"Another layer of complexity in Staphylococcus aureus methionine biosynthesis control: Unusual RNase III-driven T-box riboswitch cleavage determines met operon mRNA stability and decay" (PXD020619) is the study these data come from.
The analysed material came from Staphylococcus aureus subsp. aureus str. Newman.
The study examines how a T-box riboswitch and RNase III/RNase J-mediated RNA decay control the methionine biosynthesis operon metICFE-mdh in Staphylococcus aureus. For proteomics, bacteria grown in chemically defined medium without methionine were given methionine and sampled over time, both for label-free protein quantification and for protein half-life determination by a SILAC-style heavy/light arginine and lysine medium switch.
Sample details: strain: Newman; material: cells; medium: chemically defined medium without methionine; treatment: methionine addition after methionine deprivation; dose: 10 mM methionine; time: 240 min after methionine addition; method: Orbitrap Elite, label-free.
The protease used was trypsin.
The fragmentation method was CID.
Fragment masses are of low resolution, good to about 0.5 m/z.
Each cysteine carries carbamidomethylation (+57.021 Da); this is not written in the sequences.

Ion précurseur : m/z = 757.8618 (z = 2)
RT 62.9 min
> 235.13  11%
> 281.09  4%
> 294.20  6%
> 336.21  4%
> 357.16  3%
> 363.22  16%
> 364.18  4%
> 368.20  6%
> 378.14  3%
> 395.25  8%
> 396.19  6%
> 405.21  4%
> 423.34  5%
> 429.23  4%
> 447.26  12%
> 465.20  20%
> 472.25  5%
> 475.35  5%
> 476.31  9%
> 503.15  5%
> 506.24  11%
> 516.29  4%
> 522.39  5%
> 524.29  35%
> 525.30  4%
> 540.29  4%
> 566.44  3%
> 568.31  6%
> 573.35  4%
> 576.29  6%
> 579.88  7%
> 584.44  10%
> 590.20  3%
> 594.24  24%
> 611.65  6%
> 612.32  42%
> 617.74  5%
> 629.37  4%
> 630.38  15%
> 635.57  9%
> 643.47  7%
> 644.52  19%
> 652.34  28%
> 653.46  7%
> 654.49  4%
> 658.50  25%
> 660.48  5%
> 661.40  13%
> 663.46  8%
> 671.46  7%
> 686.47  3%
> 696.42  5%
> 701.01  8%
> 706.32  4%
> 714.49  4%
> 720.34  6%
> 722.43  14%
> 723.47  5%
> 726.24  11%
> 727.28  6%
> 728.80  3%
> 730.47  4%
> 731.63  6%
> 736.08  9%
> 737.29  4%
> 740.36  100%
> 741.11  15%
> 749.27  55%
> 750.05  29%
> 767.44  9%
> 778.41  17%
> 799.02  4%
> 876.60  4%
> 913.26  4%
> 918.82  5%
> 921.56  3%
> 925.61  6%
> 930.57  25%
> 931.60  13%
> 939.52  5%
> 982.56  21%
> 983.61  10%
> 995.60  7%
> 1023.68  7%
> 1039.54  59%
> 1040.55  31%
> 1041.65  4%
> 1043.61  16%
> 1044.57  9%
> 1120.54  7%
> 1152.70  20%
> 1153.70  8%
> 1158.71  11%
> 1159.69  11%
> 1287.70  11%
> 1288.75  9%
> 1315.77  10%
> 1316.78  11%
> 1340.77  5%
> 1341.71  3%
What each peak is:
- 749.27: prec-H2O^2+
- 524.29: y4
- 652.34: y5
- 930.57: y7
- 644.52: y10^2+
- 1043.61: y8
- 931.60: y7 isotope
- 1287.70: y10
- 1159.69: b10-H2O
- 506.24: y4-H2O
- 1158.71: y9
- 767.44: y6
- 1044.57: y8 isotope
- 1288.75: y10 isotope
- 701.01: y11^2+
- 395.25: y3
- 653.46: y5 isotope
- 579.88: y9^2+
- 1120.54: b9
- 568.31: b5-NH3
- 522.39: y8^2+
- 472.25: b4
- 1340.77: b11
- 525.30: y4 isotope
- 730.47: b6-H2O
- 357.16: b3
- 1341.71: b11 isotope
Sequences that fit:
* NLEDLYDKEGYR, 99%
Error: +2.7 ppm
Bond coverage: 10 of 11
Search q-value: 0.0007
Neutral mass: 1513.709 Da